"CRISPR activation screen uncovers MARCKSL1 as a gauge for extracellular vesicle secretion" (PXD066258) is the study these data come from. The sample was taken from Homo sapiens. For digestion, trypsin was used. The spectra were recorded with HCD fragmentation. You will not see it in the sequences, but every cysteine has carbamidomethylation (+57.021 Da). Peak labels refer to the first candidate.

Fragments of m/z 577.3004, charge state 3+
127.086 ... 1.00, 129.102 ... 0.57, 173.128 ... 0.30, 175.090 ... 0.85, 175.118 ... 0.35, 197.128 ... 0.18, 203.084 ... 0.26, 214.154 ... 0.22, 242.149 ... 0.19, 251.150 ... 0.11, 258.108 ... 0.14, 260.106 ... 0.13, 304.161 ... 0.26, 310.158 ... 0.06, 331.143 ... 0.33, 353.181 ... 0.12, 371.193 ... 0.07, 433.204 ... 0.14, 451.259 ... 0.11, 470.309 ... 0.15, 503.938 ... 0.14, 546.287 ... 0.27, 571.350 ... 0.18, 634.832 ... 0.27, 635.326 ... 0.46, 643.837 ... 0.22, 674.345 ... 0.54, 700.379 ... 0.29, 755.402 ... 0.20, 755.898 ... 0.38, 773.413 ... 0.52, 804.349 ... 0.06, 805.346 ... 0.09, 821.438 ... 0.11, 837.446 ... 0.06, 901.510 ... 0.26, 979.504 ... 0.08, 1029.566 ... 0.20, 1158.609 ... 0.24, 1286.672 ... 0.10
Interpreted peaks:
175.090	a2
175.118	y1
203.084	b2
214.154	internal QI-CO
242.149	internal QI
258.108	internal QE
260.106	internal MQ
304.161	y2
331.143	b3
353.181	internal IQE-H2O
371.193	internal IQE
433.204	y3
451.259	y7++
546.287	y4
634.832	y10-H2O++
635.326	y10-NH3++
643.837	y10++
674.345	y5
700.379	y11++
755.402	y6-H2O
755.898	y12-NH3++
773.413	y6
901.510	y7
1029.566	y8
1158.609	y9
1286.672	y10
Sequence: AMQIQEQKVQLEER
Estimated probability: 99%
Other contenders: n/a
Calculated monoisotopic mass: 1728.8829 Da | Mass error: -2.0 ppm | Explained intensity: 70% | Protein: Structural maintenance of chromosomes protein 4 (SMC4, Q9NTJ3) | Observed mass: 1728.879 Da | Order not fixed by the main ion series: A1-M2